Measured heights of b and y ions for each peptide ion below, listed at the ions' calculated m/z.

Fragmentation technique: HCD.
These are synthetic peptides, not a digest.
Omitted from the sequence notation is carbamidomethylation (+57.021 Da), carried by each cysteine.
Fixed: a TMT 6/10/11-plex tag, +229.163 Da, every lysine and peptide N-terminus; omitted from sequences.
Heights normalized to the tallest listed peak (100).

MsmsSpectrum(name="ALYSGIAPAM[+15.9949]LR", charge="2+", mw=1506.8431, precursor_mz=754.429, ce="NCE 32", masses=np.array([175.119, 288.203, 301.207, 414.291, 577.355, 603.328, 664.387, 674.365, 721.408, 834.492, 844.471, 905.529, 931.503, 1002.582, 1073.619, 1094.566, 1207.650, 1220.655]), heights=np.array([47, 16, 75, 79, 65, 13, 25, 17, 39, 59, 18, 100, 30, 6, 15, 28, 20, 14]), annotation=["y1", "y2", "b1", "b2", "b3", "y5", "b4", "y6", "b5", "b6", "y8", "b7", "y9", "b8", "b9", "y10", "y11", "b10"])

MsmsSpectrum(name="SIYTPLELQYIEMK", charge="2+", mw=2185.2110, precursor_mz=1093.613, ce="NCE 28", masses=np.array([317.202, 376.276, 430.286, 507.316, 593.350, 636.359, 694.397, 746.918, 749.443, 797.442, 904.534, 912.506, 1033.577, 1040.565, 1146.661, 1153.649, 1274.719, 1282.691, 1395.776, 1437.783, 1492.828, 1550.867, 1593.876, 1679.909, 1756.939]), heights=np.array([18, 21, 38, 28, 45, 26, 100, 5, 13, 2, 9, 21, 23, 13, 11, 19, 11, 8, 4, 11, 65, 6, 18, 7, 10]), annotation=["b1", "y1", "b2", "y2", "b3", "y3", "b4", "y10²⁺", "y4", "y11²⁺", "b6", "y5", "b7", "y6", "b8", "y7", "b9", "y8", "y9", "b10", "y10", "b11", "y11", "b12", "y12"])

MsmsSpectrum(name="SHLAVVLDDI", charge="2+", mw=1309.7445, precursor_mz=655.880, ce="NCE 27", masses=np.array([132.102, 247.129, 362.156, 369.229, 418.763, 454.261, 475.240, 475.305, 532.819, 567.345, 574.308, 590.332, 638.382, 673.377, 737.451, 836.519, 949.603, 1064.630, 1179.657]), heights=np.array([3, 16, 8, 92, 100, 4, 14, 24, 59, 9, 11, 96, 20, 2, 42, 36, 9, 5, 3]), annotation=["y1", "y2", "y3", "b5²⁺", "b6²⁺", "b2", "y4", "b7²⁺", "b8²⁺", "b3", "y5", "b9²⁺", "b4", "y6", "b5", "b6", "b7", "b8", "b9"])

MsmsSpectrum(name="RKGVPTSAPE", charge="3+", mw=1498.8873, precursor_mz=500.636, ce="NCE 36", masses=np.array([148.060, 245.113, 316.150, 372.268, 450.313, 498.840, 549.363, 592.879, 628.398, 757.373]), heights=np.array([2, 100, 3, 2, 5, 1, 7, 63, 75, 1]), annotation=["y1", "y2", "y3", "b2²⁺", "b4²⁺", "b5²⁺", "b6²⁺", "b7²⁺", "b8²⁺", "y8"])

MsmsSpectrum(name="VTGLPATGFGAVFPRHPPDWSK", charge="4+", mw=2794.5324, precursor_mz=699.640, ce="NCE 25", masses=np.array([329.239, 376.276, 431.237, 450.249, 463.308, 479.763, 487.308, 532.295, 548.293, 555.974, 574.981, 600.392, 613.347, 624.004, 643.011, 645.698, 649.387, 674.870, 676.693, 716.391, 732.723, 748.404, 764.414, 768.482, 778.418, 797.938, 833.457, 861.467, 861.968, 869.529, 919.517, 926.551, 935.502, 958.520, 964.012, 1014.536, 1050.055, 1073.619, 1098.581, 1201.678]), heights=np.array([2, 7, 1, 3, 6, 100, 4, 6, 2, 4, 7, 54, 6, 12, 15, 3, 28, 36, 12, 42, 15, 40, 4, 22, 5, 37, 25, 13, 83, 11, 75, 30, 18, 3, 24, 11, 5, 3, 3, 5]), annotation=["b1", "y1", "y5²⁺", "y9³⁺", "y2", "y6²⁺", "b3", "y11³⁺", "y7²⁺", "y12³⁺", "y13³⁺", "b4", "b16³⁺", "y14³⁺", "y15³⁺", "b17³⁺", "y3", "y9²⁺", "y16³⁺", "b19³⁺", "y18³⁺", "y10²⁺", "y4", "b6", "b20³⁺", "y11²⁺", "y12²⁺", "y5", "y13²⁺", "b7", "b16²⁺", "b8", "y14²⁺", "y6", "y15²⁺", "y16²⁺", "y17²⁺", "b9", "y18²⁺", "b11"])

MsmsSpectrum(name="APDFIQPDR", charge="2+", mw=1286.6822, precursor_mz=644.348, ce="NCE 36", masses=np.array([175.119, 301.207, 387.199, 398.260, 513.287, 515.257, 628.341, 660.355, 773.440, 775.410, 890.437, 901.498, 987.489, 1113.578]), heights=np.array([91, 100, 21, 5, 77, 7, 5, 51, 33, 81, 7, 30, 86, 26]), annotation=["y1", "b1", "y3", "b2", "b3", "y4", "y5", "b4", "b5", "y6", "y7", "b6", "y8", "b8"])

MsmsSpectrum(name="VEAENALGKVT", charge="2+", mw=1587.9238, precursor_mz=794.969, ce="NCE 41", masses=np.array([329.239, 458.281, 529.318, 576.392, 633.413, 658.361, 685.906, 735.440, 746.497, 772.404, 817.534, 843.441, 931.577, 956.525, 1013.547, 1060.620, 1131.657, 1260.700]), heights=np.array([68, 100, 43, 15, 51, 64, 38, 5, 25, 97, 18, 88, 17, 42, 30, 10, 8, 11]), annotation=["b1", "b2", "b3", "y3", "y4", "b4", "b9²⁺", "b10²⁺", "y5", "b5", "y6", "b6", "y7", "b7", "b8", "y8", "y9", "y10"])

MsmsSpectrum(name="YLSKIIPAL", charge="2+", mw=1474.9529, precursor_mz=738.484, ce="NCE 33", masses=np.array([300.192, 393.234, 413.276, 475.807, 506.318, 532.349, 588.891, 637.418, 672.936, 1063.692, 1176.776]), heights=np.array([18, 4, 2, 7, 2, 36, 100, 2, 8, 2, 4]), annotation=["y3", "b1", "y4", "b4²⁺", "b2", "b5²⁺", "b6²⁺", "b7²⁺", "b8²⁺", "b5", "b6"])

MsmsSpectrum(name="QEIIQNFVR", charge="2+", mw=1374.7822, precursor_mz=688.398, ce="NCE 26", masses=np.array([175.119, 274.187, 358.229, 421.256, 487.271, 535.299, 600.355, 663.357, 713.440, 776.441, 841.498, 889.525, 955.541, 1018.568, 1102.609, 1201.678]), heights=np.array([100, 7, 63, 22, 76, 14, 60, 23, 69, 35, 50, 62, 55, 82, 47, 63]), annotation=["y1", "y2", "b1", "y3", "b2", "y4", "b3", "y5", "b4", "y6", "b5", "y7", "b6", "y8", "b7", "b8"])

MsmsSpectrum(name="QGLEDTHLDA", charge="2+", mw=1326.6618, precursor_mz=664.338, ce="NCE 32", masses=np.array([205.082, 318.166, 358.229, 415.250, 455.225, 505.759, 528.334, 556.273, 562.301, 619.814, 657.377, 671.299, 772.404, 873.452, 1010.510]), heights=np.array([2, 3, 4, 1, 7, 100, 4, 10, 27, 57, 5, 1, 26, 32, 4]), annotation=["y2", "y3", "b1", "b2", "y4", "b7²⁺", "b3", "y5", "b8²⁺", "b9²⁺", "b4", "y6", "b5", "b6", "b7"])